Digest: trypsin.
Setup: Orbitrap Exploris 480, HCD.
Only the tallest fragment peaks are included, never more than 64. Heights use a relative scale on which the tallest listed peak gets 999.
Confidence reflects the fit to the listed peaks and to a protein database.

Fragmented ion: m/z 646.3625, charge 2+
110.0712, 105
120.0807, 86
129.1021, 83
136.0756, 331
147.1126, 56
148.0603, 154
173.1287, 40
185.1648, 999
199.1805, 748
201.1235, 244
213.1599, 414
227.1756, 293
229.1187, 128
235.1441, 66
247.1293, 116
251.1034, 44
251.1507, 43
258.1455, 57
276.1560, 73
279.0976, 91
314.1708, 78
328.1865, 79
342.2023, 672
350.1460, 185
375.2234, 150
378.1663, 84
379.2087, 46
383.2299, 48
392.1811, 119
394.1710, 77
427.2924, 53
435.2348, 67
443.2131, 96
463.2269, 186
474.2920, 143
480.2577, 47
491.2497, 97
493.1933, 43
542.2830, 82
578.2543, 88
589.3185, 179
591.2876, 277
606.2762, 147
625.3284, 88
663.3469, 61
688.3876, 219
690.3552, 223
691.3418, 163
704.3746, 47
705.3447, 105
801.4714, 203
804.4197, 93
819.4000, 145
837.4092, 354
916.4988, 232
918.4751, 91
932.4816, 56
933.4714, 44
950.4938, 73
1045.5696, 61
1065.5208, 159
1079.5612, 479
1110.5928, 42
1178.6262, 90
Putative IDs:
* IVYDIVDVVEK, probability 0.99
Modified residues: none | Error: +2.6 ppm | Matched intensity: 42% | Backbone bonds with an ion: 10 of 10 | Order not fixed by the main ion series: none
Peak identities: 129.1021 (y1-H2O); 136.0756 (imm(Y)); 147.1126 (y1); 185.1648 (a2); 213.1599 (b2); 258.1455 (y2-H2O); 276.1560 (y2); 314.1708 (internal VDV); 328.1865 (internal DIV); 375.2234 (y3); 378.1663 (internal VYD); 392.1811 (internal YDI); 443.2131 (internal DIVD); 474.2920 (y4); 491.2497 (b4); 589.3185 (y5); 688.3876 (y6); 801.4714 (y7); 916.4988 (y8); 1079.5612 (y9); 1178.6262 (y10)